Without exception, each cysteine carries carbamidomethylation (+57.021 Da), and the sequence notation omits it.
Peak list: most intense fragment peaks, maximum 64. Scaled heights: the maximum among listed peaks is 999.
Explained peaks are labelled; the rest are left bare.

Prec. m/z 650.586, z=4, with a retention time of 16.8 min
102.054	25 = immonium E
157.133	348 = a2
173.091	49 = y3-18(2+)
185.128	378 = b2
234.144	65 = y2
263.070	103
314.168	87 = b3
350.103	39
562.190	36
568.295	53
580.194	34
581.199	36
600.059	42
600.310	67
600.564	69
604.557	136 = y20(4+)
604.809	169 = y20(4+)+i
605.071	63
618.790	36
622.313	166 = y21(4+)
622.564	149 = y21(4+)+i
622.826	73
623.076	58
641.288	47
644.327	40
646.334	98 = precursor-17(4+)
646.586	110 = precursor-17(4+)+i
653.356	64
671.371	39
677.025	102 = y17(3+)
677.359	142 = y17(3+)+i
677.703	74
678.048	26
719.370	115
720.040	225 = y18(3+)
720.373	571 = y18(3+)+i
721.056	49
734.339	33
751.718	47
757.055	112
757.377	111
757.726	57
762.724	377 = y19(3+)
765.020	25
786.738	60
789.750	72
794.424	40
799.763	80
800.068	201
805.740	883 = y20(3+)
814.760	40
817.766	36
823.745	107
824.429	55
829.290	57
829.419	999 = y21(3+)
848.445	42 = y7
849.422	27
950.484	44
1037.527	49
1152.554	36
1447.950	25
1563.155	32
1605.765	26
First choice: LAEQEAHYAVRQQRARTEVESK (90%)
Chemical formula: C109H179N37O37
Theoretical neutral mass: 2598.3263 Da
Explained intensity: 67%
Backbone bonds with an ion: 7 of 21
Taxon: Homo sapiens
Neutral mass: 2598.315 Da

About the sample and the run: Derived from Homo sapiens. Digestion enzyme: trypsin. Fragmentation used: HCD.